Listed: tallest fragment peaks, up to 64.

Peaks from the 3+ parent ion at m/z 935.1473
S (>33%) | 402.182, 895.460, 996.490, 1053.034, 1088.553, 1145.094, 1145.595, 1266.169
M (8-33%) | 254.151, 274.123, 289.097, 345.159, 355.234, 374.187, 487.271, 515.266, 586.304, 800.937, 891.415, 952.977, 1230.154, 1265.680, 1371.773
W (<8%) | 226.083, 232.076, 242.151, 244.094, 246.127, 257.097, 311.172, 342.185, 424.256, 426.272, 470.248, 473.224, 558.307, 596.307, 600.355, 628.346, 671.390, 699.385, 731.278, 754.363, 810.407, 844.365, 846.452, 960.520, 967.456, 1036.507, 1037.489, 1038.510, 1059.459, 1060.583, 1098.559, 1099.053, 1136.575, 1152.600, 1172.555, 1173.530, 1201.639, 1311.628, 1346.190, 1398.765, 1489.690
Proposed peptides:
1) IC[Carbamidomethyl]AGILAISDGLLTTGRAEPC[Carbamidomethyl]C[Carbamidomethyl]SIVR (good, 90%)
Formula: C117H203N35O38S3; Precursor error: +0.4 ppm; Intensity explained: 72%; Backbone bonds with an ion: 12 of 25; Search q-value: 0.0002
Annotation: y21++ isotope = 1145.595, y21++ = 1145.094, y16++ = 895.460, y20++ = 1088.553, b4 = 402.182, y18++ = 996.490, y19++ = 1053.034, y24++ = 1265.680, b2 = 274.123, y23++ = 1230.154, b5 = 515.266, int. C[Carbamidomethyl]AG = 289.097, a5 = 487.271, a4 = 374.187, y7 = 891.415, b3 = 345.159, y17++ = 952.977, int. AGIL = 355.234, int. AGI = 242.151, y22++ = 1201.639, a2 = 246.127, b7 = 699.385, int. C[Carbamidomethyl]A = 232.076, y13-NH3 = 1489.690, y21-NH3++ = 1136.575, a7 = 671.390, a6 = 600.355, b14 = 1398.765, y14++ = 810.407, b6 = 628.346

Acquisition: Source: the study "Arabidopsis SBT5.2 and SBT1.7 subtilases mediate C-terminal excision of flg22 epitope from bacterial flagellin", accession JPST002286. The sample: organism: Arabidopsis thaliana; strain: Columbia; material: submerged culture medium; genotype: wild type; medium: B5 liquid medium with 1% sucrose; extract: Lys-C/trypsin digest. The enzyme used for digestion was trypsin. Spectra from Q Exactive, fragmentation method HCD.